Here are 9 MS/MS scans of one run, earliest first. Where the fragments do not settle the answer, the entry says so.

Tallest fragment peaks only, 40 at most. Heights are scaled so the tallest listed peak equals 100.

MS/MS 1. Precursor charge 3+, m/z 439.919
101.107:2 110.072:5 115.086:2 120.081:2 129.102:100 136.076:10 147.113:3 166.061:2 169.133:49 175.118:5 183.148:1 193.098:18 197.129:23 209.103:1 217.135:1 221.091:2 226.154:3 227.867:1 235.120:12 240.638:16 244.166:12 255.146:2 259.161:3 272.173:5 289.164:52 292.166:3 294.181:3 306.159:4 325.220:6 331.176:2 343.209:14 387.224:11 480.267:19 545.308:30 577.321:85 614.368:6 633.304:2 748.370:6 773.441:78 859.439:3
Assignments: 175.118 y1 +R; 272.173 y2 +P; 343.209 y3 +A; 480.267 y4 +H; 240.638 y4++; 577.321 y5 +P; 289.164 y5++; 773.441 y7 +PV; 387.224 y7++; 221.091 b2 +GY; 545.308 b5 +KPV; 255.146 y2-NH3; 331.176 b3-H2O; 193.098 a2; 169.133 internal-PV-CO; 197.129 internal-PV; 209.103 internal-HA; 226.154 internal-KP; 235.120 internal-PH; 292.166 internal-YK; 294.181 internal-PVP; 101.107 immonium K; 110.072 immonium H; 136.076 immonium Y
Possible identities:
1) GYKPVPVPHAPR (confidence 99%)
Formula: C62H96N18O14

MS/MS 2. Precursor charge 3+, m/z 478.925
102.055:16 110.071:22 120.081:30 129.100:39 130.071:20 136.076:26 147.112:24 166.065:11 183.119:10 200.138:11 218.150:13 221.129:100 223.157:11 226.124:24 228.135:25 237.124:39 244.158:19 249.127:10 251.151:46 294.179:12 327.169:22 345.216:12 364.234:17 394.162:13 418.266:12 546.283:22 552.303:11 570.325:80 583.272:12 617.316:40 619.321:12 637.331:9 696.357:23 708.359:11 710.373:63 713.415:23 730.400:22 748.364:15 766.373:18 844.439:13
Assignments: 147.112 y1 +K; 345.216 y3 +TP; 570.325 y5 +PQ; 251.151 b2 +LH; 364.234 b3 +L; 637.331 b6 +EGS; 766.373 b7 +E; 228.135 y4-H2O++; 619.321 b6-H2O; 748.364 b7-H2O; 223.157 a2; 327.169 internal-PQT; 102.055 immonium E; 110.071 immonium H
Possible identities:
1) LHLEGSEVPQTPK (confidence 99%)
Formula: C63H103N17O21

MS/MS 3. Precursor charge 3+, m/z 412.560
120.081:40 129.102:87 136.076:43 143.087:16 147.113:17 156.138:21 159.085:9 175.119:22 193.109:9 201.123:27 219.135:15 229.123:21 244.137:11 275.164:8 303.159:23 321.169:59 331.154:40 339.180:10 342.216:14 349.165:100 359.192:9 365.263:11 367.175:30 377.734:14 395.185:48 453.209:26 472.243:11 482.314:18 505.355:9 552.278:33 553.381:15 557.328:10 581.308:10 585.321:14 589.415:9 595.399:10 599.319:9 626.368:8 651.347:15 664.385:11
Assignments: 175.119 y1 +R; 453.209 y3 +YD; 552.278 y4 +V; 651.347 y5 +V; 472.243 b4; 585.321 b5 +L; 557.328 a5; 136.076 immonium Y
Possible identities:
1) KDDILVVYDR (confidence 99%)
Formula: C55H90N14O18

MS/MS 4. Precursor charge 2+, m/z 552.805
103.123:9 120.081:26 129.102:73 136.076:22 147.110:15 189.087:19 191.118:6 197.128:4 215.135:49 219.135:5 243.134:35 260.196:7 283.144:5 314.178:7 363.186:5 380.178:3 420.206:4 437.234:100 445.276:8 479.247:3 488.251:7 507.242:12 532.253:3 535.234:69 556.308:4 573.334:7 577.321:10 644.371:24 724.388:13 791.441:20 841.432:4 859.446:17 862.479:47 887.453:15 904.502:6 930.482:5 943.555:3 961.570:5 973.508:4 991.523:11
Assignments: 147.110 y1 +K; 445.276 y4 +NLA; 573.334 y5 +Q; 644.371 y6 +A; 791.441 y7 +F; 862.479 y8 +A; 991.523 y9 +E; 243.134 b2 +LE; 887.453 b8; 129.102 y1-H2O; 556.308 y5-NH3; 314.178 y6-NH3++; 973.508 y9-H2O; 120.081 immonium F
Possible identities:
1) LEAFAQNLAK (confidence 99%)
Formula: C50H81N13O15

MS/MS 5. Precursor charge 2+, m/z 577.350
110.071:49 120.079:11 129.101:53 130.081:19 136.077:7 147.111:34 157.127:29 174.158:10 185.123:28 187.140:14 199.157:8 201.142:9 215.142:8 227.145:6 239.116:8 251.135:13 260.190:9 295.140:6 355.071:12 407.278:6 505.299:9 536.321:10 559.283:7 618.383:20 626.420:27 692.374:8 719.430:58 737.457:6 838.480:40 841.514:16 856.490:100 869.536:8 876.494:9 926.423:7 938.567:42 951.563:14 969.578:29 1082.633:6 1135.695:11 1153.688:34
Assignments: 147.111 y1 +K; 505.299 y5; 618.383 y6 +L; 719.430 y7 +T; 856.490 y8 +H; 969.578 y9 +I; 536.321 b5; 129.101 y1-H2O; 838.480 y8-H2O; 951.563 y9-H2O; 876.494 b9-H2O; 1153.688 parent; 239.116 internal-HT; 110.071 immonium H
Possible identities:
1) ALIHTLASSLK (confidence 98%)
Formula: C52H92N14O15

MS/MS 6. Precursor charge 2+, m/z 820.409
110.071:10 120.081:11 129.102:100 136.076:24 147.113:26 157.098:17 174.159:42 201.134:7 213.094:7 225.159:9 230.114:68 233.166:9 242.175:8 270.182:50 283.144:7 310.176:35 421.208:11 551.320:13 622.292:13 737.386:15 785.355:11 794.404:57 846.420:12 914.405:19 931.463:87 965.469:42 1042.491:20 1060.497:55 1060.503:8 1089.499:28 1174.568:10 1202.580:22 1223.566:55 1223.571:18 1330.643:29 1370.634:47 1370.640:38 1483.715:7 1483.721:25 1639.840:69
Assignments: 147.113 y1 +K; 310.176 y2 +Y; 551.320 y4 +LQ; 737.386 y6 +GE; 794.404 y7 +G; 931.463 y8 +H; 1060.503 y9 +E; 1223.571 y10 +Y; 1370.640 y11 +F; 1483.721 y12 +I; 157.098 b2 +GV; 270.182 b3 +I; 846.420 b7; 1089.499 b10 +GGE; 1202.580 b11 +L; 1330.643 b12 +Q; 421.208 y3-NH3; 1042.491 y9-H2O; 129.102 a2; 110.071 immonium H; 120.081 immonium F; 136.076 immonium Y
Possible identities:
1) GVIFYEHGGELQYK (confidence 99%)
Formula: C77H110N18O22

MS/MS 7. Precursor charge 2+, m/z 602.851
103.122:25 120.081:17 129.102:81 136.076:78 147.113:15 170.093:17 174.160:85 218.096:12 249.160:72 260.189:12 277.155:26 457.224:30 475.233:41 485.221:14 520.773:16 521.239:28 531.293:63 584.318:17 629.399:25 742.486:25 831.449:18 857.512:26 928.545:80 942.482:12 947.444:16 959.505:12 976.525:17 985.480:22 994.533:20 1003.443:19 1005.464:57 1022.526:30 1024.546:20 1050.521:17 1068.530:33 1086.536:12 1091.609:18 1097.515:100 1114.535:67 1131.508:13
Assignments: 147.113 y1 +K; 629.399 y6; 742.486 y7 +L; 857.512 y8 +D; 928.545 y9 +A; 1091.609 y10 +Y; 277.155 b2 +LY; 129.102 y1-H2O; 249.160 a2; 136.076 immonium Y
Possible identities:
1) LYADLGLQAIK (confidence 99%)
Formula: C56H93N13O16

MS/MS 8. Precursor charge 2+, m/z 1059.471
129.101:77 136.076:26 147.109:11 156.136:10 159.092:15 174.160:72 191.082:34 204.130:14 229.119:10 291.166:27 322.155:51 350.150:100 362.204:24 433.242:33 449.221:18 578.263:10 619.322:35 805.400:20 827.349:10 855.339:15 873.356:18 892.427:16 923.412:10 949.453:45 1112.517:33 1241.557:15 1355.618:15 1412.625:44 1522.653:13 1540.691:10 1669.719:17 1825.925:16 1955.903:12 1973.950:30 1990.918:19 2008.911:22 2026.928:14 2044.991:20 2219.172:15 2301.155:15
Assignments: 204.130 y2 +GK; 291.166 y3 +S; 362.204 y4 +A; 433.242 y5 +A; 619.322 y6 +W; 805.400 y7 +W; 892.427 y8 +S; 949.453 y9 +G; 1112.517 y10 +Y; 1241.557 y11 +E; 1355.618 y12 +N; 1412.625 y13 +G; 1540.691 y14 +Q; 1669.719 y15 +E; 350.150 b2 +YW; 449.221 b3 +V; 578.263 b4 +E; 129.101 y1-H2O; 1522.653 y14-H2O; 322.155 a2; 229.119 internal-VE; 136.076 immonium Y; 159.092 immonium W
Possible identities:
1) YWVEQGNEYGSWWAASGK (confidence 99%)
Formula: C99H128N24O29

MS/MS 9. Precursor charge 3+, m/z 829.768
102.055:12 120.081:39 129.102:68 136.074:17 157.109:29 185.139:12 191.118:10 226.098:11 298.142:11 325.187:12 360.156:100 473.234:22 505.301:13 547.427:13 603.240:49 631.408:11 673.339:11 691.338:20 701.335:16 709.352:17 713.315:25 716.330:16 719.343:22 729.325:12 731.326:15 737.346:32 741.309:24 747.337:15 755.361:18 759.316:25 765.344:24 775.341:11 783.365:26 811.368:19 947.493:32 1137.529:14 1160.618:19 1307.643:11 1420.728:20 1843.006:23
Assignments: 947.493 y8; 1160.618 y10 +NV; 1307.643 y11 +M[+15.9949]; 1420.728 y12 +L; 1843.006 y16; 129.102 a2; 325.187 internal-NPI; 102.055 immonium E; 120.081 immonium F
Possible identities:
1) GVESTGNPILVLM[+15.9949]NVSSTLQHFK (confidence 60%)

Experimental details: Enzyme: trypsin.